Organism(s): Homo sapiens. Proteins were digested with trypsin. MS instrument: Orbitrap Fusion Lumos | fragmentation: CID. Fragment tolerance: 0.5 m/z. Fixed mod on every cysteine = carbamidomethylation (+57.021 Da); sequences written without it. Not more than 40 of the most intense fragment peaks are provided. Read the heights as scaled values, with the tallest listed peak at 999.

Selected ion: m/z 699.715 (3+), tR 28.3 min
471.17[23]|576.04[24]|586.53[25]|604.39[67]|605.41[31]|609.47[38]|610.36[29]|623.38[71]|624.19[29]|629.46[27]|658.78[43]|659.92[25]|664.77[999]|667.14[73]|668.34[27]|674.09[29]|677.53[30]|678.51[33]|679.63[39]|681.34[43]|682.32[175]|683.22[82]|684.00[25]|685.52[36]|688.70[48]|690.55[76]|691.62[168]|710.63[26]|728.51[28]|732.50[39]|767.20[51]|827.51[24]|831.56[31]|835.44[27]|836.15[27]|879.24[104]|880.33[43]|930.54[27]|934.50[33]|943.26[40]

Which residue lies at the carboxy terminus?
Arginine, i.e. R.

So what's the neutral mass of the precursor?
2096.123 Da, i.e. (m/z − 1.00728) × 3.

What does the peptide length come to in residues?
19 residues.

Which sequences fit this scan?
1. VLQSHISDTSVVVKLDNSR [99%]

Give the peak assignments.
604.39 is y5 | 605.41 is y5 13C | 609.47 is y11^2 | 678.51 is b6 | 732.50 is y6 | 831.56 is y7 | 879.24 is y16^2 | 930.54 is y8

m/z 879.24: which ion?
Assignment for m/z 879.24: y16^2, i.e. the last 16 residues (SHISDTSVVVKLDNSR), charge 2+.

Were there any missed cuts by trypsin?
Missed cleavage count: 1; located after K14.

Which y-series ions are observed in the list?
y5, y6, y7, y8, y11 and y16.